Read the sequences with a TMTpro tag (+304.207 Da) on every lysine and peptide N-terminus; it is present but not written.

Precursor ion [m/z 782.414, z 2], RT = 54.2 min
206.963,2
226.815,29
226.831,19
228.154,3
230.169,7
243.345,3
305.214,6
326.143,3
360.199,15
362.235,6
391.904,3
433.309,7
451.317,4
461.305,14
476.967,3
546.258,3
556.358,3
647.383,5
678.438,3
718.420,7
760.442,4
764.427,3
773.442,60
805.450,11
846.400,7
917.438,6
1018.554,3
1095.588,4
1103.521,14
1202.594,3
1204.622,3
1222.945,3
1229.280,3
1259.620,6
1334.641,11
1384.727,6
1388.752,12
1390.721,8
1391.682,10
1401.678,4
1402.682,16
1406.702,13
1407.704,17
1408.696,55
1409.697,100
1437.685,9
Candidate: GVWASVNGEGQR
Estimated confidence: confident
PTMs: only the fixed ones
Molecular formula: C61[13C]7H107N19[15N]2O21
Intensity explained: 21%
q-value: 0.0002
Measured neutral mass: 1562.813 Da
Assignments:
206.963,2 <?>
226.815,29 <?>
226.831,19 <?>
228.154,3 <?>
230.169,7 <?>
243.345,3 <?>
305.214,6 <intact tag>
326.143,3 <?>
360.199,15 <y3>
362.235,6 <b1>
391.904,3 <?>
433.309,7 <a2>
451.317,4 <?>
461.305,14 <b2>
476.967,3 <?>
546.258,3 <y5>
556.358,3 <?>
647.383,5 <b3>
678.438,3 <?>
718.420,7 <b4>
760.442,4 <?>
764.427,3 <?>
773.442,60 <?>
805.450,11 <b5>
846.400,7 <y8>
917.438,6 <y9>
1018.554,3 <b7>
1095.588,4 <?>
1103.521,14 <y10>
1202.594,3 <y11>
1204.622,3 <b9>
1222.945,3 <?>
1229.280,3 <?>
1259.620,6 <?>
1334.641,11 <?>
1384.727,6 <?>
1388.752,12 <?>
1390.721,8 <?>
1391.682,10 <?>
1401.678,4 <?>
1402.682,16 <?>
1406.702,13 <?>
1407.704,17 <?>
1408.696,55 <?>
1409.697,100 <?>
1437.685,9 <?>

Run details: The peptides result from digestion with trypsin. MS/MS acquired on Orbitrap Fusion Lumos.